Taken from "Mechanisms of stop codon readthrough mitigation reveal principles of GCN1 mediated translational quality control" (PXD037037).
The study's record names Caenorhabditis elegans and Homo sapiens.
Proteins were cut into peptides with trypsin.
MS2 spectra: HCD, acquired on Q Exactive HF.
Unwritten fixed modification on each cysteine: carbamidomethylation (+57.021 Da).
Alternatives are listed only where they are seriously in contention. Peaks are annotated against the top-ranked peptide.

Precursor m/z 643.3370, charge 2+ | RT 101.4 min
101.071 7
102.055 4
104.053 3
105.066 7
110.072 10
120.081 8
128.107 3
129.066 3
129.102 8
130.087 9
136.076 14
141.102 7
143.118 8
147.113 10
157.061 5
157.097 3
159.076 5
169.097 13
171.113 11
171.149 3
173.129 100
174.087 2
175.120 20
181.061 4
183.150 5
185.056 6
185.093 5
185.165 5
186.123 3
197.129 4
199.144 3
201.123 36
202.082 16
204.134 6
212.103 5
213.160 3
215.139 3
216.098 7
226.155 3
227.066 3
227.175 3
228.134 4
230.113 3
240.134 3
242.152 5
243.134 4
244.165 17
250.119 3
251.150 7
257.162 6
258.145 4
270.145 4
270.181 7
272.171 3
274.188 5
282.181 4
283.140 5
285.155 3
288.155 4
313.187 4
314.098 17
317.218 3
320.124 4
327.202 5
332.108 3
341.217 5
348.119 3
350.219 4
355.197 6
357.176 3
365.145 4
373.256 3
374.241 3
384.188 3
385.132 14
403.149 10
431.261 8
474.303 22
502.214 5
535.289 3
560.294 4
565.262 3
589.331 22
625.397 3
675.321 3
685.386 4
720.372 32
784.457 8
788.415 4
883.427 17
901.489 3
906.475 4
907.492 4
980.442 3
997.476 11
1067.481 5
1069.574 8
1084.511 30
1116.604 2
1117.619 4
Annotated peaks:
a1 102.055
y1-H2O 129.102
y1-NH3 130.087
y1 147.113
y2-H2O 226.155
b2-H2O 227.066
y2 244.165
b3-H2O 314.098
b3 332.108
y3-H2O 355.197
b4-H2O 385.132
b4 403.149
b5 502.214
y7 685.386
y8 784.457
Match: [Acetyl]-SDSAVVAAAVEPK (90%)
Bonds covered: 6 of 12; Species: Caenorhabditis elegans; Neutral mass: 1284.659 Da; Order taken from the database: S1-S3, A7-E11